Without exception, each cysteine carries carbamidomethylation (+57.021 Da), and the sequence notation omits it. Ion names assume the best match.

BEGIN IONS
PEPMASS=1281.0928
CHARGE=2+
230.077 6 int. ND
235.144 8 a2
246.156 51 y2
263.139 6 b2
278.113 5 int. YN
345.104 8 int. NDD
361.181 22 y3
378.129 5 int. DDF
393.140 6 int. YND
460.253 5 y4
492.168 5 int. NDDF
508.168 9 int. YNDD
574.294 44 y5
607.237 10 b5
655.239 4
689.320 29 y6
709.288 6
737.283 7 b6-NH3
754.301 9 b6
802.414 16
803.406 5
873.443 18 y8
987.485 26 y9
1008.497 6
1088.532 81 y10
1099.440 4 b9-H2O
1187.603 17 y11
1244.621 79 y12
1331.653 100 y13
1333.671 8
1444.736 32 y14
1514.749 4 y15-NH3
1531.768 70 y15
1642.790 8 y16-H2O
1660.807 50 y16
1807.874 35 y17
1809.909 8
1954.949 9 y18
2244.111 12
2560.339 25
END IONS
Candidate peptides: {"VYNDDFFESLSGVTNALDNVDAR": 0.99}
Modifications: none
Calculated monoisotopic mass: 2560.1718 Da
Share of listed intensity explained: 89%
Bond coverage: 17 of 22
Species: Nematostella vectensis

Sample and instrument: Taxon: Nematostella vectensis. Proteolytic enzyme: trypsin. Tandem mass spectra were obtained on Q Exactive. Processing: isotope clusters collapsed and converted to charge 1; other peaks left as measured.